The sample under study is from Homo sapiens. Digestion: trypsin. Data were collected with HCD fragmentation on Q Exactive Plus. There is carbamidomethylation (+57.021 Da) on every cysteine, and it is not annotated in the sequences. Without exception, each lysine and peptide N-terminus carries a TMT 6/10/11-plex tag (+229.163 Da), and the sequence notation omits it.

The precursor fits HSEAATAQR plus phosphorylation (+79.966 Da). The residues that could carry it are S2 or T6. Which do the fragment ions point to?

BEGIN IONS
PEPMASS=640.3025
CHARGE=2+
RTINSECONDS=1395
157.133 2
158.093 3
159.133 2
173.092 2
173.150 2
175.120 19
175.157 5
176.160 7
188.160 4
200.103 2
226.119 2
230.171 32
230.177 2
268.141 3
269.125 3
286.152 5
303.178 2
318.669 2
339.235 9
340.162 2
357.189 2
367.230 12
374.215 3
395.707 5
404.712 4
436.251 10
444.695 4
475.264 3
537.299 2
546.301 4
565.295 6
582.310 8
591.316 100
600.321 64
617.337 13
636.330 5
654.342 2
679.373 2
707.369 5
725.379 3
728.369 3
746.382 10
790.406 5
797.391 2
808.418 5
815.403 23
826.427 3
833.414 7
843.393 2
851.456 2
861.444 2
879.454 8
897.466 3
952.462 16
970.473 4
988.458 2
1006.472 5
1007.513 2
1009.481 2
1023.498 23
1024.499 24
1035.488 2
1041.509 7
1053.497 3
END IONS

The site turns out to be S2: HS(+79.97)EAATAQR. ion(s): y5 at 546.301, y6 at 617.337 and y7 at 746.382 | fits: S2 | does not fit: T6.

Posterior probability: 0.99
Identified fragments: 175.120 (y1) | 303.178 (y2) | 374.215 (y3) | 475.264 (y4) | 546.301 (y5) | 617.337 (y6) | 746.382 (y7) | 367.230 (b1) | 158.093 (y1-NH3) | 286.152 (y2-NH3) | 357.189 (y3-NH3) | 728.369 (y7-H2O) | 815.403 (y8-H3PO4) | 436.251 (b2-H3PO4) | 565.295 (b3-H3PO4) | 636.330 (b4-H3PO4) | 318.669 (b4-H3PO4^2) | 707.369 (b5-H3PO4) | 808.418 (b6-H3PO4) | 404.712 (b6-H3PO4^2) | 444.695 (b6-H2O^2) | 879.454 (b7-H3PO4) | 1007.513 (b8-H3PO4) | 339.235 (a1) | 591.316 (precursor-H3PO4^2) | 173.092 (internal AT) | 200.103 (internal AQ) | 230.171 (cleaved tag)